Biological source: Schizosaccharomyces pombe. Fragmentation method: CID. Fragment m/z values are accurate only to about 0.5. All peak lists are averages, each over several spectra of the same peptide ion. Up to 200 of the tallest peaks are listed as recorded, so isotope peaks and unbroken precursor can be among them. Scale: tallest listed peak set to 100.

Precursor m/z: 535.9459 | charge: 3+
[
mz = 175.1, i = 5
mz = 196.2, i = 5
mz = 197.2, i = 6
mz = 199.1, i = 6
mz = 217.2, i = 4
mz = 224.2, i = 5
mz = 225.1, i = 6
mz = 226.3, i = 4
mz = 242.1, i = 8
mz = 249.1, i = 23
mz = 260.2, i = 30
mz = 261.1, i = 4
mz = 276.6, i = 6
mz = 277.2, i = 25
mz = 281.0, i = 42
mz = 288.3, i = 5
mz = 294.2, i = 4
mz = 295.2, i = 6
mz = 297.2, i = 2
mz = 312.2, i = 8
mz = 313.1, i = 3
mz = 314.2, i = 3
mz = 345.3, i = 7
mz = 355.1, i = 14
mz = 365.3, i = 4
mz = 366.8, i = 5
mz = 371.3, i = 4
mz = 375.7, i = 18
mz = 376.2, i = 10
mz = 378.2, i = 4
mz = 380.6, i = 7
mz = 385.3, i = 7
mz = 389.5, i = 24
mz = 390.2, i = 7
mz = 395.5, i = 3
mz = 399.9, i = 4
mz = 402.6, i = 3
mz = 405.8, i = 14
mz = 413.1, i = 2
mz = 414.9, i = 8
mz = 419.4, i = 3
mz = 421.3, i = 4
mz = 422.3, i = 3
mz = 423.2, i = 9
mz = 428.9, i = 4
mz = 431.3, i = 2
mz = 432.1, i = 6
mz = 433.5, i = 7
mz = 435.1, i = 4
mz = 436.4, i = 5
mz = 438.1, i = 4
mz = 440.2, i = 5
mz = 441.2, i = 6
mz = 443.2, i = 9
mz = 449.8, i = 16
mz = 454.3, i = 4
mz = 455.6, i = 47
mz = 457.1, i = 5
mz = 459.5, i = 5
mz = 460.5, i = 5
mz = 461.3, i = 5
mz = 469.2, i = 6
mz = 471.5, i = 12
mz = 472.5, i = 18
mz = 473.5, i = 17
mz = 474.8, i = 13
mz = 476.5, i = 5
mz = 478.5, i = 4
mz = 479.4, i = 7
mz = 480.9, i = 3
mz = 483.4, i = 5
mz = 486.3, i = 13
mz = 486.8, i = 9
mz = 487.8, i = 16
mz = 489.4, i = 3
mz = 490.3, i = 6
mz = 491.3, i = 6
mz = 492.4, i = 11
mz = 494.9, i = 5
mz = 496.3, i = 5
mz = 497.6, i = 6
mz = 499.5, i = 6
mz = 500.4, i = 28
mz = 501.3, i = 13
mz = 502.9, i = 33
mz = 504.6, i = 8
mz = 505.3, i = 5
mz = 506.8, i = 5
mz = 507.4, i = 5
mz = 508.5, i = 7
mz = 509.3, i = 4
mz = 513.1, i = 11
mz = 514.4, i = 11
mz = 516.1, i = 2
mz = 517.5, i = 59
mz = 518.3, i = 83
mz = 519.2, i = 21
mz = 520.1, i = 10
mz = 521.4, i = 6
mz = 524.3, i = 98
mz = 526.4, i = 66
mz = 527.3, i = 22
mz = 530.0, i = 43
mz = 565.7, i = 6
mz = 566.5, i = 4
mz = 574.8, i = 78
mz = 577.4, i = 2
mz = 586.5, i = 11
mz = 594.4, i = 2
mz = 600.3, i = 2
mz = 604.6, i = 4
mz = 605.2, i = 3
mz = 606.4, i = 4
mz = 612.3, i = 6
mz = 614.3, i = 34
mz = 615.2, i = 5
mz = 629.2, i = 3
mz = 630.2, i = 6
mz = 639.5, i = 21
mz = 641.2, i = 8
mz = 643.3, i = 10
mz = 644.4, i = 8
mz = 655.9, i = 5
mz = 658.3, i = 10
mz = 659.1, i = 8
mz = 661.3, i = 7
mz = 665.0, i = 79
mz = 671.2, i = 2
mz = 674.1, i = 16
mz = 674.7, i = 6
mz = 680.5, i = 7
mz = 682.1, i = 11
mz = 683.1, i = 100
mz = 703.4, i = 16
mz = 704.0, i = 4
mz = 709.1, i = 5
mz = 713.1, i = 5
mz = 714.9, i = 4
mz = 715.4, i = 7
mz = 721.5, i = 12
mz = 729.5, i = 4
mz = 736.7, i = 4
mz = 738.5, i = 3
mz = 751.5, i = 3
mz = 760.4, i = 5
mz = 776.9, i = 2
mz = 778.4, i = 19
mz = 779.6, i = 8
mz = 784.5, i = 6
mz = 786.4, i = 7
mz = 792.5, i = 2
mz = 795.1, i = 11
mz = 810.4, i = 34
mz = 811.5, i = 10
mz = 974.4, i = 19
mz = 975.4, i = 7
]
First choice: QISENSHPVPQEIK
Probability: 99%
Next best: none close
Modified residues: none; Chemical formula: C69H112N20O24; Calculated mass: 1604.8158 Da; Matched intensity: 33%; Taxon: Schizosaccharomyces pombe; Order not fixed by the main ion series: Q1-I2, N5-H7, P8-V9, Q11-E12, I13-K14
Interpreted peaks: 260.2 = y2; 517.5 = y4; 614.3 = y5; 810.4 = y7; 405.8 = y7++; 574.8 = y10++; 639.5 = y11++; 683.1 = y12++; 455.6 = y12+++; 242.1 = b2; 778.4 = b7-H2O; 665.0 = b12-H2O++; 721.5 = b13-H2O++; 674.1 = b12++ or y12-H2O++; 530.0 = precursor-H2O+++; 615.2 = y5 isotope; 779.6 = b7-H2O isotope; 811.5 = y7 isotope